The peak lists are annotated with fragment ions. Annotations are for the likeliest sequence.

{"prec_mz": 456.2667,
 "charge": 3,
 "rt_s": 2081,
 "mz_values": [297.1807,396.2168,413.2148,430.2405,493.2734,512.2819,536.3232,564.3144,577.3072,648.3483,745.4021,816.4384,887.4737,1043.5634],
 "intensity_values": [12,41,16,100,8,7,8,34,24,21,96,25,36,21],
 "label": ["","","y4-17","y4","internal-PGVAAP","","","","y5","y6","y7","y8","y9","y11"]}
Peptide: LIPGVAAPAFPGTR
Match confidence: 99%
Modifications: none
Chemical formula: C64H103N17O16
Monoisotopic mass: 1365.7769 Da
Matched intensity: 77%
Backbone bonds with an ion: 7 of 13
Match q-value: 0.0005
Neutral mass: 1365.778 Da

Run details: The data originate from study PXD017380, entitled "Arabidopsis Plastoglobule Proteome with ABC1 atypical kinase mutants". The origin of the sample is Arabidopsis thaliana. The digest was prepared with trypsin. MS/MS acquired on Q Exactive.